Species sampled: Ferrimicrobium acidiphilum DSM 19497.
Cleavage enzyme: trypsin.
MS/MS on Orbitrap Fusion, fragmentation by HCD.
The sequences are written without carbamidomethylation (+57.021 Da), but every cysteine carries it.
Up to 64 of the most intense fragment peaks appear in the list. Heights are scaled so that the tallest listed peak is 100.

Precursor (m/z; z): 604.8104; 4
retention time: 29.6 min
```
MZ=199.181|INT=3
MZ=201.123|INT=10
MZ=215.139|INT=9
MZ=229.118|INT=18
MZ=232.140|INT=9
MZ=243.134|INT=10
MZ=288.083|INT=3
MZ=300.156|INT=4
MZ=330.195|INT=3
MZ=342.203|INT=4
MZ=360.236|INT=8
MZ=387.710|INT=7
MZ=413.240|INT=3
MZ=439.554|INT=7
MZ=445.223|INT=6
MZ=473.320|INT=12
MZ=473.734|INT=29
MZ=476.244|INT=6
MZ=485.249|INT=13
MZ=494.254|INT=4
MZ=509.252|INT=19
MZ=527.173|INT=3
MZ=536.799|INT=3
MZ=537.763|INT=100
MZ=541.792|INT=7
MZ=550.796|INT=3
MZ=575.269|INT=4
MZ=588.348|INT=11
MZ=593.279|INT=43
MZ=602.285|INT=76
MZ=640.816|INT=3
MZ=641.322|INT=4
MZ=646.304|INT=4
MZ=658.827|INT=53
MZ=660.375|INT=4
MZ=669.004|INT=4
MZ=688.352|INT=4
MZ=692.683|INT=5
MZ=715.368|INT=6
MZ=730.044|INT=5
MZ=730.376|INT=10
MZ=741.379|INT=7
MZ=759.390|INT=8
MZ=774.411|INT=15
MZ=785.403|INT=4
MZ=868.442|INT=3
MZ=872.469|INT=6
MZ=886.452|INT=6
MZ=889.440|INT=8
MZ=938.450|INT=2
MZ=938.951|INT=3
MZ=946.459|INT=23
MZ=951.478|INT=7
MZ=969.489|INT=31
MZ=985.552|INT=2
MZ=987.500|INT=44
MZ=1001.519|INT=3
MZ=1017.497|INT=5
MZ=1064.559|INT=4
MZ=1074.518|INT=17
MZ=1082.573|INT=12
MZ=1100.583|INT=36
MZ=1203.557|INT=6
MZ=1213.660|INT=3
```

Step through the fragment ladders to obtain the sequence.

The precursor at m/z 604.8104 with charge 4+ has a neutral mass of 2415.212 Da.

Here is the y series, read from the C-terminus and starting from water plus a proton (19.018):
y2 232.140: +213.122 = a gap that may be G + R, or N + V (this step gives no order)
y3 360.236: +128.096 = K
y4 473.320: +113.084 = L/I
y5 588.348: +115.028 = D
y(n) 774.411: +186.063 = a gap that may be W, or A + D, or E + G (this step gives no order)
y(n) 889.440: +115.029 = D
y(n) 946.459: +57.019 = G
y(n) 1017.497: +71.038 = A
y(n) 1074.518: +57.021 = G
y(n) 1203.557: +129.039 = E
Between the last y ion and the whole peptide (MH+): 1212.66 = residues left unassigned

Starting from a proton (1.007), the b series reads from the N-terminus:
b2 229.118: +228.111 = a gap that may be D + L/I, or E + V, or M + P (this step gives no order)
b3 342.203: +113.085 = L/I
b4 413.240: +71.037 = A
b(n) 785.403: +372.163 = perhaps W + W
b(n) 886.452: +101.049 = T
b(n) 987.500: +101.048 = T
b(n) 1100.583: +113.083 = L/I
b(n) 1213.660: +113.077 = L/I

From these steps alone: {228.111}LA{372.163}TTLLEGAGD{186.063}DLK{213.122}. L stands for leucine or isoleucine, which have the same mass.

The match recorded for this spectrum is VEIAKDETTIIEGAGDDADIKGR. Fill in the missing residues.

228.111 Da is VE, whose residues add up to 228.111.
372.163 Da is KDE, whose residues add up to 372.164.
186.063 Da is DA, whose residues add up to 186.064.
213.122 Da is GR, whose residues add up to 213.123.
The peptide's calculated mass is 2415.213 Da.

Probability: 99%
Assigned peaks: 232.140 (y2), 360.236 (y3), 473.320 (y4), 588.348 (y5), 330.195 (y6++), 774.411 (y7), 387.710 (y7++), 889.440 (y8), 445.223 (y8++), 946.459 (y9), 473.734 (y9++), 1017.497 (y10), 509.252 (y10++), 1074.518 (y11), 537.763 (y11++), 1203.557 (y12), 602.285 (y12++), 658.827 (y13++), 439.554 (y13+++), 715.368 (y14++), 938.450 (y18++), 730.044 (y21+++), 229.118 (b2), 342.203 (b3), 413.240 (b4), 785.403 (b7), 886.452 (b8), 987.500 (b9), 494.254 (b9++), 1100.583 (b10), 550.796 (b10++), 1213.660 (b11), 593.279 (y12-H2O++), 868.442 (b8-H2O), 969.489 (b9-H2O), 485.249 (b9-H2O++), 1082.573 (b10-H2O), 541.792 (b10-H2O++), 201.123 (a2), 215.139 (int TI), 243.134 (int EI), 288.083 (int GDD), 300.156 (int IEG), 730.376 (y21+++ iso1), 938.951 (y18++ iso1)